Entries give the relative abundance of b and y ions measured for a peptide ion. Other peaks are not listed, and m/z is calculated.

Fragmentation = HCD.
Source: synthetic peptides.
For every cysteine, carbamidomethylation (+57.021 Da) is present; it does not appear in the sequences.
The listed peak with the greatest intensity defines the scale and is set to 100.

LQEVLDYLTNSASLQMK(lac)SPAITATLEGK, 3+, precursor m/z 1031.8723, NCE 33
147.113 5 y1+
204.134 20 y2+
242.150 45 b2+
333.177 10 y3+
371.193 29 b3+
446.261 16 y4+
470.261 22 b4+
500.787 6 y10++
547.309 18 y5+
583.345 7 b5+
618.346 22 y6+
698.372 9 b6+
719.393 46 y7+
832.477 20 y8+
861.435 16 b7+
903.515 10 y9+
974.519 13 b8+
1000.567 100 y10+
1075.567 4 b9+
1087.599 87 y11+
1189.610 4 b10+
1276.642 6 b11+
1287.715 41 y12+
1418.756 29 y13+
1546.815 12 y14+
1547.795 10 b14+
1746.931 5 y16+

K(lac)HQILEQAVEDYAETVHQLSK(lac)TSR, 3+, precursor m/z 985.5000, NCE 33
175.119 28 y1+
262.151 6 y2+
338.182 100 b2+
363.199 5 y3+
466.241 49 b3+
510.777 8 b8++
514.778 26 y8++
563.315 4 y4+
564.312 7 y9++
579.325 22 b4+
650.347 19 y5+
682.346 6 b11++
692.409 14 b5+
714.876 6 y12++
763.431 28 y6+
796.407 6 y13++
821.452 10 b6+
891.489 33 y7+
918.442 5 y15++
949.510 10 b7+
967.976 17 y16++
1003.495 9 y17++
1020.547 14 b8+
1028.548 52 y8+
1067.524 7 y18++
1119.616 10 b9+
1127.617 20 y9+
1132.046 9 y19++
1188.588 10 y20++
1196.593 5 b20++
1228.664 16 y10+
1245.130 9 y21++
1248.658 5 b10+
1309.159 8 y22++
1357.707 17 y11+
1363.685 8 b11+
1428.744 19 y12+
1591.807 9 y13+
1706.834 11 y14+
1835.877 9 y15+

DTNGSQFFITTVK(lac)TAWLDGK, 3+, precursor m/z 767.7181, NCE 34
147.113 14 y1+
204.134 56 y2+
217.082 25 b2+
319.161 65 y3+
331.125 4 b3+
388.146 10 b4+
432.245 62 y4+
475.178 7 b5+
595.824 6 y10++
603.237 9 b6+
618.325 67 y5+
689.362 64 y6+
750.305 26 b7+
790.409 100 y7+
897.374 17 b8+
990.525 88 y8+
1010.458 14 b9+
1089.594 28 y9+
1190.642 25 y10+
1291.689 39 y11+

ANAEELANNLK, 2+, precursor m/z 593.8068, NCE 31
147.113 29 y1+
186.087 100 b2+
257.124 27 b3+
260.197 15 y2+
280.164 1 y5++
374.240 13 y3+
386.167 6 b4+
488.283 23 y4+
515.210 5 b5+
559.320 46 y5+
628.294 3 b6+
672.404 39 y6+
699.331 1 b7+
801.446 45 y7+
813.374 1 b8+
930.489 35 y8+
1001.526 33 y9+
1115.569 1 y10+

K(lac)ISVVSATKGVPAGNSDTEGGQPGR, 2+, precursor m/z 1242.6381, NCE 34
175.119 8 y1+
232.140 3 y2+
314.207 19 b2+
329.193 21 y3+
401.239 16 b3+
500.308 7 b4+
571.295 17 y6+
801.385 16 y8+
1117.487 4 y11+
1174.508 12 y12+
1342.598 100 y14+
1441.667 4 y15+
1498.688 24 y16+

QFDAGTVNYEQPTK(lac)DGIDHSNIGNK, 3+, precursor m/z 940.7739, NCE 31
147.113 37 y1+
216.134 2 y4++
261.156 12 y2+
276.134 58 b2+
318.177 74 y3+
385.201 3 y7++
391.161 35 b3+
431.261 42 y4+
442.715 3 y8++
462.198 14 b4+
527.767 8 y10++
545.304 14 y5+
620.267 2 b6+
632.336 33 y6+
685.339 4 y12++
719.336 4 b7+
735.863 12 y13++
769.395 53 y7+
784.389 100 y14++
848.418 18 y15++
884.422 87 y8+
912.940 13 y16++
994.471 52 y17++
996.442 3 b9+
997.506 3 y9+
1051.493 39 y18++
1054.528 61 y10+
1101.027 3 y19++
1125.485 4 b10+
1138.509 13 b20++
1151.551 2 y20++
1169.555 17 y11+
1180.062 2 y21++
1195.530 5 b21++
1215.580 4 y22++
1253.543 3 b11+
1273.094 5 y23++
1280.583 1 b23++
1369.671 10 y12+
1470.718 8 y13+
1567.771 33 y14+
1651.760 3 b14+

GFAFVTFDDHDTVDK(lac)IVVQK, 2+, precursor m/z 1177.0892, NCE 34
147.113 20 y1+
205.097 57 b2+
275.171 30 y2+
276.134 100 b3+
374.240 45 y3+
423.203 34 b4+
473.308 29 y4+
522.271 10 b5+
586.392 5 y5+
623.319 5 b6+
786.508 14 y6+
901.535 6 y7+
965.991 5 y16++
1101.651 7 y9+
1137.500 10 b10+
1252.527 13 b11+
1353.575 15 b12+
1353.737 8 y11+
1452.643 6 b13+
1567.670 37 b14+
1583.791 5 y13+
1767.786 21 b15+
1831.907 9 y15+
1880.870 13 b16+
1979.938 7 b17+

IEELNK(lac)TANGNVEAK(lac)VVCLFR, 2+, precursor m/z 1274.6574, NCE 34
175.119 66 y1+
243.134 85 b2+
322.187 35 y2+
372.177 100 b3+
435.271 38 y3+
485.261 12 b4+
599.304 17 b5+
646.855 5 y10++
799.420 26 b6+
971.504 9 b8+
1142.569 8 b10+
1463.767 45 y12+

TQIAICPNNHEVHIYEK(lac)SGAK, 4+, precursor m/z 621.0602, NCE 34
147.113 11 y1+
218.150 5 y2+
230.114 85 b2+
275.171 7 y3+
343.198 8 b3+
362.203 13 y4+
414.235 3 b4+
427.716 1 y7++
484.258 1 y8++
552.788 6 y9++
562.320 13 y5+
598.964 12 y15+++
602.322 6 y10++
666.843 1 y11++
691.362 13 y6+
735.373 8 y12++
736.357 2 b18+++
757.862 3 b13++
784.402 1 b7+
792.394 7 y13++
849.416 11 y14++
854.425 47 y7+
897.942 100 y15++
967.509 22 y8+
1070.018 2 y18++
1104.568 20 y9+
1203.637 12 y10+
1332.679 8 y11+
1469.738 3 y12+
1583.781 1 y13+
1794.877 1 y15+

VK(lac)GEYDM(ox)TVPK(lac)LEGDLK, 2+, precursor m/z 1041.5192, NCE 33
147.113 35 y1+
260.197 47 y2+
300.192 31 b2+
357.213 18 b3+
375.224 37 y3+
432.245 18 y4+
486.256 15 b4+
561.288 19 y5+
674.372 16 y6+
971.541 100 y8+

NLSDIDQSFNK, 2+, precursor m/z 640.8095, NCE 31
147.113 67 y1+
228.134 97 b2+
261.156 30 y2+
312.161 14 y5++
315.166 16 b3+
408.224 23 y3+
426.217 7 y7++
430.193 13 b4+
495.256 34 y4+
527.246 2 y9++
543.277 5 b5+
658.304 13 b6+
738.342 36 y6+
851.426 33 y7+
873.395 4 b8+
966.453 37 y8+
1020.463 1 b9+
1053.485 100 y9+

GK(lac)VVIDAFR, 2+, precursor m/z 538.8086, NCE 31
175.119 13 y1+
258.145 100 b2+
311.171 2 y5++
322.187 4 y2+
357.213 31 b3+
393.224 20 y3+
456.282 1 b4+
508.251 13 y4+
569.366 1 b5+
621.336 30 y5+
720.404 67 y6+
755.430 1 b7+
819.472 82 y7+